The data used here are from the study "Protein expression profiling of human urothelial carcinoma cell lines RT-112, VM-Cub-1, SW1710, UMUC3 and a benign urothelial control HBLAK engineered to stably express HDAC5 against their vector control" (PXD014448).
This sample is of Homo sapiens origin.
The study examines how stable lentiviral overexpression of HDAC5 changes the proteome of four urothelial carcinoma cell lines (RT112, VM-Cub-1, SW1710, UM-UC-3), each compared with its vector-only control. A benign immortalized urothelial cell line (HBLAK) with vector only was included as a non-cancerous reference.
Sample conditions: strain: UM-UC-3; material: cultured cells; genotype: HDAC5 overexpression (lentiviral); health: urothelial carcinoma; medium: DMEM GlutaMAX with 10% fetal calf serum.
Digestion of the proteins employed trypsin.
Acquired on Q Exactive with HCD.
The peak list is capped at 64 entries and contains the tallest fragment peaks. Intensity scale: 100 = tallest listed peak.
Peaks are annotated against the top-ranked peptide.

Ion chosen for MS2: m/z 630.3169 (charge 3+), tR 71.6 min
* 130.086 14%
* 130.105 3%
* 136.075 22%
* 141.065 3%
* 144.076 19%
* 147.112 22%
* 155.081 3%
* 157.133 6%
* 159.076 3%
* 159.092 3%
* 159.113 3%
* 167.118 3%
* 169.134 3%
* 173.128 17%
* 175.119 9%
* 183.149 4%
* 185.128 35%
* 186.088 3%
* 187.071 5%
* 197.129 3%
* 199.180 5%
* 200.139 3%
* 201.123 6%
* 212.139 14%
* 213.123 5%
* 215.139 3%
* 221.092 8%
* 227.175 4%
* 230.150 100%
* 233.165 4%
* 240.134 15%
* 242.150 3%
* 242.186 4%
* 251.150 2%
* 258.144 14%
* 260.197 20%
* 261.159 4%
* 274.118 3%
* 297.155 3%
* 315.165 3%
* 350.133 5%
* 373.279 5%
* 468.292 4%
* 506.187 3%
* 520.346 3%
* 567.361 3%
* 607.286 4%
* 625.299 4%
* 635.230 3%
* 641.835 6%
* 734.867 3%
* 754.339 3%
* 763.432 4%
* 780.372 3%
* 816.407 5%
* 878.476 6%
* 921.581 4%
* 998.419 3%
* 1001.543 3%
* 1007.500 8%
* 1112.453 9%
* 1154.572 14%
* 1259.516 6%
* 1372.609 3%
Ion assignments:
| m/z | ion |
|---|---|
| 147.112 | y(1) +K |
| 260.197 | y(2) +L |
| 373.279 | y(3) +I |
| 520.346 | y(4) +F |
| 763.432 | y(6) +EN |
| 1007.500 | y(8) +ED |
| 1154.572 | y(9) +F |
| 641.835 | y(10)^2 +K |
| 734.867 | y(12)^2 +GE |
| 816.407 | y(13)^2 +Y |
| 258.144 | b(2) +(cam)-SI |
| 130.086 | y(1)-NH3 |
| 242.186 | y(2)-H2O |
| 240.134 | b(2)-H2O |
| 230.150 | a(2) |
| 159.076 | int GE-CO |
| 187.071 | int GE |
| 199.180 | int IL-CO |
| 221.092 | int YG |
| 227.175 | int IL |
| 233.165 | int FI-CO |
| 261.159 | int FI |
| 297.155 | int GEK-H2O |
| 315.165 | int GEK |
| 350.133 | int YGE |
| 506.187 | int DENF |
| 136.075 | imm Y |
Likeliest peptide: (cam)-SIYGEKFEDENFILK (0.75); else other (0.25)
Precursor neutral mass: 1887.929 Da